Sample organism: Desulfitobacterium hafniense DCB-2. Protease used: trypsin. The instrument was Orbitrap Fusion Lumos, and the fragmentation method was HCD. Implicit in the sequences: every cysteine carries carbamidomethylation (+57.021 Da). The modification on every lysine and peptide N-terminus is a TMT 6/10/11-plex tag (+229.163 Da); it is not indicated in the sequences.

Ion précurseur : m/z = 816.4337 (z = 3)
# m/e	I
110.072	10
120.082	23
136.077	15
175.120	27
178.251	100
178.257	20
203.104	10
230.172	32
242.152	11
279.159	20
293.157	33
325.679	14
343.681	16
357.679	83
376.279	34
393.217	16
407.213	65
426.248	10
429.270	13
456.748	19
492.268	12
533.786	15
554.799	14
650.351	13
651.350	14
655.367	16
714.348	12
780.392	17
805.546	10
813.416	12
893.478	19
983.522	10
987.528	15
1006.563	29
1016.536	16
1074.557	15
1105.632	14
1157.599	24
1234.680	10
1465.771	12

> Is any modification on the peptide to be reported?
Yes, namely oxidation on M1.

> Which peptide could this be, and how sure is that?
M(+15.99)AHEVVATEEVLIESLFER (99%)

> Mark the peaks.
m/z 110.072: imm(H)
m/z 120.082: imm(F)
m/z 175.120: y1
m/z 230.172: tag ion
m/z 293.157: b3++
m/z 357.679: b4++
m/z 407.213: b5++
m/z 456.748: b6++
m/z 492.268: b7++
m/z 533.786: b8-H2O++
m/z 650.351: b4-CH4SO
m/z 651.350: y5
m/z 714.348: b4
m/z 780.392: y6
m/z 813.416: b5
m/z 893.478: y7
m/z 983.522: b7
m/z 1006.563: y8
m/z 1105.632: y9
m/z 1234.680: y10

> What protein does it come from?
GCN5-related N-acetyltransferase (Dhaf_1688, B8FPS0), residues 34 to 52.

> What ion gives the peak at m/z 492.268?
m/z 492.268 corresponds to b7++, i.e. the first 7 residues (MAHEVVA), charge 2+.

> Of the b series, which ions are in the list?
b3, b4, b5, b6 and b7.

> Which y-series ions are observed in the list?
y1, y5, y6, y7, y8, y9 and y10.